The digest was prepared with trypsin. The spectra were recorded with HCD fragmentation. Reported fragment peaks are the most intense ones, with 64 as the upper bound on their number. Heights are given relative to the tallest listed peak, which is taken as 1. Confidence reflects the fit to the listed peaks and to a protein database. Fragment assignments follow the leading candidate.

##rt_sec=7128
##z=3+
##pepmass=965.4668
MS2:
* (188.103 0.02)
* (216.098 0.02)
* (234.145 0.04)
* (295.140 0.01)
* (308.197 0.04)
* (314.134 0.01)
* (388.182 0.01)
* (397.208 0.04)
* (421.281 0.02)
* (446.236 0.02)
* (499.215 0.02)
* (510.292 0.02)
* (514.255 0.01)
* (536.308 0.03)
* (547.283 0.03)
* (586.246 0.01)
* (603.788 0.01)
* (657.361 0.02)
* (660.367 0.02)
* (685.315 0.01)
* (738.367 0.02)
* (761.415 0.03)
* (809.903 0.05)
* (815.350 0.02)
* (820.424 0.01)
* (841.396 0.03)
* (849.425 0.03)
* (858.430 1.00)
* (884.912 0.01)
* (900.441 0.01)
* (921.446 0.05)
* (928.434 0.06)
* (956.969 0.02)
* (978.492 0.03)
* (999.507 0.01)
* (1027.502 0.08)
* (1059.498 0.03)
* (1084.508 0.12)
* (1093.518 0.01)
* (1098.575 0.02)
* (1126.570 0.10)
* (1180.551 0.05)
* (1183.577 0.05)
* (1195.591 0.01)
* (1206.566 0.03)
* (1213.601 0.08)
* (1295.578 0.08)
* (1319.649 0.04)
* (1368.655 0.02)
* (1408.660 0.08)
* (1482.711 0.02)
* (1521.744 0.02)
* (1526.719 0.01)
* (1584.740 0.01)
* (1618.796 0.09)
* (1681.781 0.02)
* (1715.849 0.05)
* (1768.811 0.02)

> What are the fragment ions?
446.236: y4
547.283: y5 +T
660.367: y6 +L
761.415: y7 +T
921.446: y8 +C(+57.02)
1084.508: y9 +Y
1183.577: y10 +V
1368.655: y12 +GQ
1584.740: y14 +TD
1681.781: y15 +P
841.396: y15^2
1768.811: y16 +S
884.912: y16^2
815.350: b6
928.434: b7 +I
1027.502: b8 +V
514.255: b8^2
1126.570: b9 +V
1213.601: b10 +S
1526.719: b13 +PTD
1195.591: b10-18
900.441: a7
999.507: a8
1098.575: a9
314.134: int PTD
499.215: int PTDGQ

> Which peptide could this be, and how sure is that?
  MDRPEWIVVSPTDGQVYC(+57.02)TLTNNAK [0.99]
Further peaks fit a co-eluting peptide: NTPPILDSDGTYFLYSK (2+), giving b2 216.098, y2 234.145, y3 397.208, y4 510.292, y5 657.361, y6 820.424, y8 978.492, y9 1093.518, y10 1180.551, y11 1295.578, y12 1408.660, y13 1521.744, y14 1618.796, y15 1715.849